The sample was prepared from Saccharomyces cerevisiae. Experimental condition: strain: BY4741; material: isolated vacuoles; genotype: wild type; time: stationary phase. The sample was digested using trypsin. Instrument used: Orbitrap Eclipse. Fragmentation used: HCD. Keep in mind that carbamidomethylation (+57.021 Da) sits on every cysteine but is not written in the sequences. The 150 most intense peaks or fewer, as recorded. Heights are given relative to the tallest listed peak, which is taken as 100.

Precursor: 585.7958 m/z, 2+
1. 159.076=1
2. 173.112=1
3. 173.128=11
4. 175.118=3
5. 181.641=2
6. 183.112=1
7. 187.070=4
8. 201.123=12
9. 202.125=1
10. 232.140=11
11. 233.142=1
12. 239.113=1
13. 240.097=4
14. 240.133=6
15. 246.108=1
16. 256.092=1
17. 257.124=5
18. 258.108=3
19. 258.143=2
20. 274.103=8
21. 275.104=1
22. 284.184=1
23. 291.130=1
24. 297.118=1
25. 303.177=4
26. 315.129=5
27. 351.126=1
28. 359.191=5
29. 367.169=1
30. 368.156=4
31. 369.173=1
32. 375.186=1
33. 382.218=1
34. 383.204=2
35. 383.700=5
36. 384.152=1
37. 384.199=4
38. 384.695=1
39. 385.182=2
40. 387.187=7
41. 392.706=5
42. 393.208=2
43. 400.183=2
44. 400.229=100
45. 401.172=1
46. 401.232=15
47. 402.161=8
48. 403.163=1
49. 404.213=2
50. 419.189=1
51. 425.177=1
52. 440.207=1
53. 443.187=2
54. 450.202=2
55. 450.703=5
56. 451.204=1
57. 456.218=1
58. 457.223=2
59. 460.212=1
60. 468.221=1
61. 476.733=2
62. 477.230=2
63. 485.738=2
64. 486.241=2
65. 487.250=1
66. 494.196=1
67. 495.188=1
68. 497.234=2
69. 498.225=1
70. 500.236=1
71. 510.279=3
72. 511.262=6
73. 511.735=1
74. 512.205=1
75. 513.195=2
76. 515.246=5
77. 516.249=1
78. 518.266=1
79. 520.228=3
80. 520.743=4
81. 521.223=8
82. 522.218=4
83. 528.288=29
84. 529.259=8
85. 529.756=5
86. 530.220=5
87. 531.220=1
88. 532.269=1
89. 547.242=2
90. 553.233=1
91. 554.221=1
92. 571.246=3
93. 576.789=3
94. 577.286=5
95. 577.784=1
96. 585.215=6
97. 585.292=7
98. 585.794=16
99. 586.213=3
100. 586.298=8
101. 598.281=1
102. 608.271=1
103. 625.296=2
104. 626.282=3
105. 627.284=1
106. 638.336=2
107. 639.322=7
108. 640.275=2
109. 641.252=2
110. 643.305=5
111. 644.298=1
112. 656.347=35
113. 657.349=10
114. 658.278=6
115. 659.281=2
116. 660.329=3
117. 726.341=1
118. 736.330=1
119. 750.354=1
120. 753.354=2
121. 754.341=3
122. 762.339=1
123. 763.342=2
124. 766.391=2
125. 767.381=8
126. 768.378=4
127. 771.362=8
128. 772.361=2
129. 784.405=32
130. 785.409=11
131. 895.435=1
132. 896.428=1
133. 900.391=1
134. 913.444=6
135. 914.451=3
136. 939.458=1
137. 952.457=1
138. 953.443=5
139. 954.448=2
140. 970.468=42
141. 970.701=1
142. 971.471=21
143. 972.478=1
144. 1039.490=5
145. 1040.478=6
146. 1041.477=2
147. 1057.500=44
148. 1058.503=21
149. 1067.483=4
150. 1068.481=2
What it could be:
1) ISGEQQQPAGR	99%
Modifications: none
Chemical formula: C47H79N17O18
Monoisotopic mass: 1169.5789 Da
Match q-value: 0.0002
Protein's organism: Saccharomyces cerevisiae
Measured neutral mass: 1169.577 Da
Peak assignments: int(GE-CO) = 159.076; a2 = 173.128; y1 = 175.118; b2-H2O = 183.112; int(GE) = 187.070; b2 = 201.123; b2 iso1 = 202.125; y2 = 232.140; y2 iso1 = 233.142; int(EQ-H2O) = 240.097; b3-H2O = 240.133; int(SGE-H2O) = 256.092; int(QQ) = 257.124; int(EQ) = 258.108; b3 = 258.143; int(SGE) = 274.103; int(SGE) iso1 = 275.104; int(GEQ-H2O) = 297.118; y3 = 303.177; int(GEQ) = 315.129; a4 = 359.191; b4-H2O = 369.173; y4-H2O = 382.218; y4-NH3 = 383.204; int(QQQ) = 385.182; b4 = 387.187; y7++ = 392.706; y7++ iso1 = 393.208; y4 = 400.229; y4 iso1 = 401.232; int(SGEQ) = 402.161; int(SGEQ) iso1 = 403.163; int(GEQQ) = 443.187; y8++ = 457.223; y9-H2O++ = 476.733; y9-NH3++ = 477.230; y9++ = 485.738; y9++ iso1 = 486.241; a5 = 487.250; b5-H2O = 497.234; y5-NH3 = 511.262; b5 = 515.246; b5 iso1 = 516.249; y10-NH3++ = 520.743; y5 = 528.288; y10++ = 529.259; precursor-H2O++ = 576.789; precursor-NH3++ = 577.286; precursor-NH3++ iso1 = 577.784; precursor++ = 585.794; precursor++ iso1 = 586.298; b6-H2O = 625.296; b6-NH3 = 626.282; b6-NH3 iso1 = 627.284; y6-NH3 = 639.322; b6 = 643.305; y6 = 656.347; y6 iso1 = 657.349; b7-H2O = 753.354; b7-NH3 = 754.341; y7-NH3 = 767.381; y7-NH3 iso1 = 768.378; b7 = 771.362; b7 iso1 = 772.361; y7 = 784.405; y7 iso1 = 785.409; y8-H2O = 895.435; y8-NH3 = 896.428; y8 = 913.444; y8 iso1 = 914.451; b9 = 939.458; y9-H2O = 952.457; y9-NH3 = 953.443; y9-NH3 iso1 = 954.448; y9 = 970.468; y9 iso1 = 971.471; y9 iso2 = 972.478; y10-H2O = 1039.490; y10-NH3 = 1040.478; y10-NH3 iso1 = 1041.477; y10 = 1057.500; y10 iso1 = 1058.503